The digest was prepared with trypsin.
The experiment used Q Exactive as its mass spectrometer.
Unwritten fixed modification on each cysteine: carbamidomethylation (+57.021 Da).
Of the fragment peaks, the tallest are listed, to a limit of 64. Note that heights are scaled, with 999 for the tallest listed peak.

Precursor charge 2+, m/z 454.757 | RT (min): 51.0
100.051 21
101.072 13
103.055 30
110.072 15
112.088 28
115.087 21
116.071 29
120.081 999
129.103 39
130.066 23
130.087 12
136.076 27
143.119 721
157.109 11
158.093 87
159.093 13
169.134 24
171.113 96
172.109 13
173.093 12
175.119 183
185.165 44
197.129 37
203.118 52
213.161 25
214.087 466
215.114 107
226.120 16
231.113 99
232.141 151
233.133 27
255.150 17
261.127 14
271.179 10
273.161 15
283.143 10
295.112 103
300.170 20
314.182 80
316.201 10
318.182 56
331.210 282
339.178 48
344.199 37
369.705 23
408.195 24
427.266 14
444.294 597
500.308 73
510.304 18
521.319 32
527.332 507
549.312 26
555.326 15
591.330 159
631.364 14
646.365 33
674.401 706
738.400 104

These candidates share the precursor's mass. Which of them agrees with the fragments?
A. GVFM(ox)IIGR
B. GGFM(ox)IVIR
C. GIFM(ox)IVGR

Chosen: C (GIFM(ox)IVGR). Matched b and y ions by option: 2 for A, 1 for B and 9 for C.

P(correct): 0.99
Peaks accounted for: [(120.08, "imm. F"), (143.12, "a2"), (674.40, "y6-CH4SO"), (444.29, "y4"), (527.33, "y5-CH4SO"), (331.21, "y3"), (175.12, "y1"), (591.33, "y5"), (232.14, "y2"), (215.11, "y2-NH3"), (738.40, "y6"), (295.11, "internal FM(ox)"), (171.11, "b2"), (158.09, "y1-NH3"), (314.18, "y3-NH3"), (318.18, "b3"), (185.17, "internal IV-CO"), (112.09, "imm. R-NH3"), (233.13, "internal M(ox)I-CO"), (213.16, "internal IV"), (408.20, "internal IFM(ox)"), (369.71, "y6²⁺"), (300.17, "b3-H2O"), (427.27, "y4-NH3"), (261.13, "internal M(ox)I"), (157.11, "y1-H2O")]